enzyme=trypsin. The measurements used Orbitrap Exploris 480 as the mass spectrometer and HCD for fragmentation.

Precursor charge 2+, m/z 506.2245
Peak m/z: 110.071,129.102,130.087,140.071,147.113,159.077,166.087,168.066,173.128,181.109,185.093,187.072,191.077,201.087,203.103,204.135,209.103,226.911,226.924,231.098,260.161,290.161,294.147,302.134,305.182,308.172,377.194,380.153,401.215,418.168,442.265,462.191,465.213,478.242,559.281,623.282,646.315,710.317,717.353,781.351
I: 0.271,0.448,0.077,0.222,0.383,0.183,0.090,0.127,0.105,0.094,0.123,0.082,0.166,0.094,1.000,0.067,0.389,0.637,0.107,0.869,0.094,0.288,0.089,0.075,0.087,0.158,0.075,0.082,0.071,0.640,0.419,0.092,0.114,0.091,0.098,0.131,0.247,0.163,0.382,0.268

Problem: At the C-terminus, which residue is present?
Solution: Lysine, i.e. K.

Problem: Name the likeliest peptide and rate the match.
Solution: TEASGTGNM(+15.99)K
Confidence: 0.99

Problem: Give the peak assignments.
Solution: y1-H2O (129.102), y1-NH3 (130.087), y1 (147.113), a2 (203.103), b2 (231.098), y2 (294.147), b3 (302.134), y4-CH4SO (401.215), y4 (465.213), y6-CH4SO (559.281), y6 (623.282), y7-CH4SO (646.315), y7 (710.317), y8-CH4SO (717.353), y8 (781.351)

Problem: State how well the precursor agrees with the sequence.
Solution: The deviation from the calculated m/z of 506.2242 is +0.6 ppm.

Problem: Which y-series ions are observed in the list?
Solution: y1, y2, y4, y6, y7 and y8.

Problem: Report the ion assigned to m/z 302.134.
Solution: The annotation at m/z 302.134 is b3, which stands for the first 3 residues (TEA), charge 1+.

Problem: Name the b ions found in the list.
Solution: b2 and b3.